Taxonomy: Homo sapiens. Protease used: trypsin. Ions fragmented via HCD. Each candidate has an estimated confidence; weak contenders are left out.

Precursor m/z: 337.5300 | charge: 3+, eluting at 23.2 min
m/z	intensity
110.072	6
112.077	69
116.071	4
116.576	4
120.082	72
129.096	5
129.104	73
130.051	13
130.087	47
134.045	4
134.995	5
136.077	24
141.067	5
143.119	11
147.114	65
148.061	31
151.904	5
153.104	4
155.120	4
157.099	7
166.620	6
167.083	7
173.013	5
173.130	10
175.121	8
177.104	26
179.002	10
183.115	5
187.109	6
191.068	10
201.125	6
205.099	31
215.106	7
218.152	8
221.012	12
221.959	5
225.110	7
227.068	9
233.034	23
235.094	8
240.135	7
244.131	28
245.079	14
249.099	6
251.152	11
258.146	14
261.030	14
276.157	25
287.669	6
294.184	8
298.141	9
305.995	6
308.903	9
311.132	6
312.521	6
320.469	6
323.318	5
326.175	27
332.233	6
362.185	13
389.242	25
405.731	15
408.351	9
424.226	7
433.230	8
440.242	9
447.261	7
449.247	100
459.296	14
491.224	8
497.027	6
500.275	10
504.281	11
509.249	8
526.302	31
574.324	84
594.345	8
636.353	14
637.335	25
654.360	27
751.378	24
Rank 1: LSRQHLEK
Match confidence: highly likely
Next best: -
Modified residues: none | Molecular formula: C43H75N15O13 | Precursor error: +1.3 ppm | Matched intensity: 37% | Protein match: Transcription factor SOX-13 (SOX13, Q9UN79) | Protein's organism: Homo sapiens | Order not fixed by the main ion series: none
Identified fragments:
- y1 +K, 147.114
- y2 +E, 276.157
- y3 +L, 389.242
- y4 +H, 526.302
- y5 +Q, 654.360
- y6(2+) +R, 405.731
- y7(2+) +S, 449.247
- b2 +LS, 201.125
- y1-H2O, 129.104
- y1-NH3, 130.087
- y2-H2O, 258.146
- y5-H2O, 636.353
- y5-NH3, 637.335
- y7-H2O(2+), 440.242
- b2-H2O, 183.115
- b7-NH3(2+), 424.226
- a2, 173.130
- immonium H, 110.072